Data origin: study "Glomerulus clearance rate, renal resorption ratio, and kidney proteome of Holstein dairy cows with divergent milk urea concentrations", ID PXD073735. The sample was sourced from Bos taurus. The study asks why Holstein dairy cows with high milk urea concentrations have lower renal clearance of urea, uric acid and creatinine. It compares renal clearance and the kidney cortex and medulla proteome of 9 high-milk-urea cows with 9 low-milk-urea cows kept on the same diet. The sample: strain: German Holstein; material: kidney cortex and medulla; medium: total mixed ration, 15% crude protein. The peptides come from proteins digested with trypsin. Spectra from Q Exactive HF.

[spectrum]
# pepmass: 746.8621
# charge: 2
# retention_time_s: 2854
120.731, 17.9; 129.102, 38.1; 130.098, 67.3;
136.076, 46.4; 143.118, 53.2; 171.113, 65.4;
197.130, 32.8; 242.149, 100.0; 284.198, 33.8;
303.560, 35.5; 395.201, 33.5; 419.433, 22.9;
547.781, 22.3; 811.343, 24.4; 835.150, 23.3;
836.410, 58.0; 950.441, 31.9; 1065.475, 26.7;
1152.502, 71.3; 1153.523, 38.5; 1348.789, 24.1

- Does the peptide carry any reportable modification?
  Yes, it has propionamide on C10.

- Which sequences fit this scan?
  {"GLAVSDNGPC(pam)LGYR": "very high"}

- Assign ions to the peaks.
  y3+ at 395.201, y7+ at 836.410, y8+ at 950.441, y9+ at 1065.475, y10+ at 1152.502, b2+ at 171.113, b3+ at 242.149, a2+ at 143.118, int. LAV at 284.198, immonium Y at 136.076

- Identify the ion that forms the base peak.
  That's b3+ at m/z 242.149, in other words the first 3 residues (GLA), charge 1+.

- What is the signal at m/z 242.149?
  m/z: 242.149 | Ion: b3+ | Description: the first 3 residues (GLA), charge 1+

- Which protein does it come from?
  Long-chain-fatty-acid--CoA ligase (ACSL5, A0AAA9U1A1), residues 117 to 130.